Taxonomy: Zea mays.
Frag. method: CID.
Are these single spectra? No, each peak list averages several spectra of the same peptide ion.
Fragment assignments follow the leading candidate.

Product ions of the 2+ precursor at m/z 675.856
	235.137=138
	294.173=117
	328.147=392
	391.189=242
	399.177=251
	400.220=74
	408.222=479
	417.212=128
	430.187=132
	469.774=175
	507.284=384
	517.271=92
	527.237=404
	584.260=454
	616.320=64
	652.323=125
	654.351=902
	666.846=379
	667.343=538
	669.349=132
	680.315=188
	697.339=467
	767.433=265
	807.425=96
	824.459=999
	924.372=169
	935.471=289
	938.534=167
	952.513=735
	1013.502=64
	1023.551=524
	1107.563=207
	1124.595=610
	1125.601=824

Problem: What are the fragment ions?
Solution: 294.173: y2, 408.222: y3, 507.284: y4, 654.351: y5, 767.433: y6, 824.459: y7, 952.513: y8, 1023.551: y9, 1124.595: y10, 328.147: b3, 399.177: b4, 527.237: b5, 584.260: b6, 697.339: b7, 391.189: y3-NH3, 807.425: y7-NH3, 935.471: y8-NH3, 1107.563: y10-NH3, 680.315: b7-NH3, 669.349: a7, 666.846: parent-H2O++, 667.343: parent-NH3++, 430.187: ETAQ internal, 1125.601: y10 iso1

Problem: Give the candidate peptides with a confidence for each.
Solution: PETAQGIFVNFK
Estimated probability: 99%

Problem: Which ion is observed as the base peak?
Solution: Identity of m/z 824.459: y7 - the last 7 residues (GIFVNFK), charge 1+.

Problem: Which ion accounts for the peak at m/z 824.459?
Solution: m/z 824.459 is assigned as y7, that is, the last 7 residues (GIFVNFK), charge 1+.

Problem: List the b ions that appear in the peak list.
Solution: b3, b4, b5, b6 and b7.